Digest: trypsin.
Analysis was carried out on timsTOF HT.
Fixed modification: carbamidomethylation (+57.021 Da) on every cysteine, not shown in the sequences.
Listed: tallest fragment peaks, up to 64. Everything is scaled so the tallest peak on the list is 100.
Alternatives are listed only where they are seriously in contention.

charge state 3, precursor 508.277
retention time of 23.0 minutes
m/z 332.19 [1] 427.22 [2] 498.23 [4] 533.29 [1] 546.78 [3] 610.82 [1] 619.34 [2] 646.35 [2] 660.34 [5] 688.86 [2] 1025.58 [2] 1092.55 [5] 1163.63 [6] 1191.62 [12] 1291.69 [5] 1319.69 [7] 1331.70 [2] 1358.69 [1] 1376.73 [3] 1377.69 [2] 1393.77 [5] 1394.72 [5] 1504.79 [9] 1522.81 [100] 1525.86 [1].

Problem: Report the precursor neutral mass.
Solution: Multiplying (m/z − 1.00728) by 3 gives a neutral mass of 1521.809 Da.

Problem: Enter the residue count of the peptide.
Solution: Peptide length = 14 residues.

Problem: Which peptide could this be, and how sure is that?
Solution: ERPDAQRPAAVQGK (0.99)

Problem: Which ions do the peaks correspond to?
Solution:
  332.19 y3
  427.22 b7^2
  498.23 b4
  546.78 b10^2
  610.82 y12-NH3^2
  619.34 y12^2
  660.34 b12^2
  688.86 b13^2
  1025.58 y10
  1092.55 b10
  1163.63 a11
  1191.62 b11
  1291.69 a12
  1319.69 b12
  1358.69 b13-H2O
  1393.77 y13
  1522.81 p

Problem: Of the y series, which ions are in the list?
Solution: y3, y10, y12 and y13.

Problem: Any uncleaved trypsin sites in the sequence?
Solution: None present.

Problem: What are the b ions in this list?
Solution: b4, b7, b10, b11, b12 and b13.